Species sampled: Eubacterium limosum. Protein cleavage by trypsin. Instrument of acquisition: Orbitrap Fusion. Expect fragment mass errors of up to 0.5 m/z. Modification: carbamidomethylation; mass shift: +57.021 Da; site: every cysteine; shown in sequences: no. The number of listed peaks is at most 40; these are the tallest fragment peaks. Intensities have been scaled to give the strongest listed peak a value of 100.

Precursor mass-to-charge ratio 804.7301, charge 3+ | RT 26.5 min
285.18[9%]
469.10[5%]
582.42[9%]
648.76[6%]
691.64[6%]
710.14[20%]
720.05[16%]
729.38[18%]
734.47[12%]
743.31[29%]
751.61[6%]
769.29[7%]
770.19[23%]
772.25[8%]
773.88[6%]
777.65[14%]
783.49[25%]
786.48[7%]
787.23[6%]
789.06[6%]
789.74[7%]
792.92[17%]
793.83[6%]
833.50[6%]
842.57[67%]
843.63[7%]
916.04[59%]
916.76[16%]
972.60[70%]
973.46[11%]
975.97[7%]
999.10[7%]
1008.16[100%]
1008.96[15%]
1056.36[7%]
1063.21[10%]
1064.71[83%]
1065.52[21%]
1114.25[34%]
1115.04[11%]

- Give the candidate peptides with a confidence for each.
  1. GQVIALM(ox)GSTGNSTGPHSHFEIR - very strong, 99%

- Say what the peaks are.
  y12++ 691.64
y13++ 720.05
y16++ 842.57
y17++ 916.04
y18++ 972.60
y18+++ 648.76
y19++ 1008.16
y20++ 1064.71
y20+++ 710.14
y21++ 1114.25
y21+++ 743.31
b3 285.18
b5 469.10
b6 582.42
b7 729.38
b8 786.48
b21++ 1063.21
y16-H2O++ 833.50
b8-NH3 769.29

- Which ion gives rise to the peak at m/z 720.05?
  At m/z 720.05: y13++, corresponding to the last 13 residues (GNSTGPHSHFEIR), charge 2+.

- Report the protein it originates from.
  Peptidoglycan DD-metalloendopeptidase family protein (B2M23_13030, A0AAC9W375), residues 432 to 454; the same sequence is also encoded elsewhere (other genes: 1).